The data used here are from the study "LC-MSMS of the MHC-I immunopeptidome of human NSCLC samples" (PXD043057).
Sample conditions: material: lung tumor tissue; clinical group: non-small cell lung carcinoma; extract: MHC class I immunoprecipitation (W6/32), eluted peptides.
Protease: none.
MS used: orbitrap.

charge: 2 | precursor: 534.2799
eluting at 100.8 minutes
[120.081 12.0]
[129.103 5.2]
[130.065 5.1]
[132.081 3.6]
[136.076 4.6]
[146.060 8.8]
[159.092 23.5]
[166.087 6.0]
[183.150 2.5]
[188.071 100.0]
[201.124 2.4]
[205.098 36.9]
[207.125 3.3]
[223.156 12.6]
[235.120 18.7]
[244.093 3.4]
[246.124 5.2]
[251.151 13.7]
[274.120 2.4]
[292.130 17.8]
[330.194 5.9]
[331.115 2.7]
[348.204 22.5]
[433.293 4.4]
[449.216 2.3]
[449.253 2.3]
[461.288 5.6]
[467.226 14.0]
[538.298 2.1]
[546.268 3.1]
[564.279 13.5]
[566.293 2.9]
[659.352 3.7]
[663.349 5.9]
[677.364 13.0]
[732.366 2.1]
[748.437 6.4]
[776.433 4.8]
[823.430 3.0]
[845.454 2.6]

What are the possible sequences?
LPHITDVSW (0.99)

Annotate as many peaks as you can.
205.098: y1 +W; 292.130: y2 +S; 348.204: b3 +LPH; 461.288: b4 +I; 677.364: b6 +TD; 776.433: b7 +V; 274.120: y2-H2O; 330.194: b3-H2O; 659.352: b6-H2O; 845.454: b8-H2O; 183.150: a2; 433.293: a4; 748.437: a7; 449.253: int. PHIT; 467.226: int. HITD; 564.279: int. PHITD; 663.349: int. PHITDV; 159.092: immonium W